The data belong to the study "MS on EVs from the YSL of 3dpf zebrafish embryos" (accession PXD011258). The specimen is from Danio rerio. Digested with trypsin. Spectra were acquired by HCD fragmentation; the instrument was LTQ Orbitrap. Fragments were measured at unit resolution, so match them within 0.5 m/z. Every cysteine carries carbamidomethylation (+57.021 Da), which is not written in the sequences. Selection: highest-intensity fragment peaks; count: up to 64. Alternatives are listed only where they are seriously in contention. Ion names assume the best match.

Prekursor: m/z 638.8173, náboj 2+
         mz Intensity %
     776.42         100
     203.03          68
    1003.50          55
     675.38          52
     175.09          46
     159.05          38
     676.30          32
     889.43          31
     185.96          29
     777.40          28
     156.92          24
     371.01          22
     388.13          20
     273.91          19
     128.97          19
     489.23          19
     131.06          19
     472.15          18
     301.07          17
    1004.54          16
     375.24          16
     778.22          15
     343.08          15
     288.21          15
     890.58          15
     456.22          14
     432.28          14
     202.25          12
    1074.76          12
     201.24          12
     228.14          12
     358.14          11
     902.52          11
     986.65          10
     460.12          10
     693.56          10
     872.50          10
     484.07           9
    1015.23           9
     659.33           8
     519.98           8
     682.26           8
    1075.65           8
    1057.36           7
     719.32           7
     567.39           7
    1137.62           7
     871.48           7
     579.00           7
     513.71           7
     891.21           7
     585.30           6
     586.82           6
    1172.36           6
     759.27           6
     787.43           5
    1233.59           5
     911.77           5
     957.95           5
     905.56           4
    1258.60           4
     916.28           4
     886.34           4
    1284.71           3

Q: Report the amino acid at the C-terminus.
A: That is arginine (R).

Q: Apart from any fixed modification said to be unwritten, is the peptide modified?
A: None.

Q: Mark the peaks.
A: y7 = 889.43, y8 +N = 1003.50, b2 +DS = 203.03, b5 +ANT = 489.23, b4-NH3 = 371.01, b5-NH3 = 472.15, y1 or a2 = 175.09, b4 or y3 = 388.13, y7-NH3 or b8-NH3 = 872.50, immonium W = 159.05, y7 isotope = 890.58, y8 isotope = 1004.54

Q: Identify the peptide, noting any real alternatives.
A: DSANTTLWVNR
Estimated confidence: good, 85%
Other candidates: DSANTLTWVNR (speculative, 10%)
These differ by one swap of neighbours.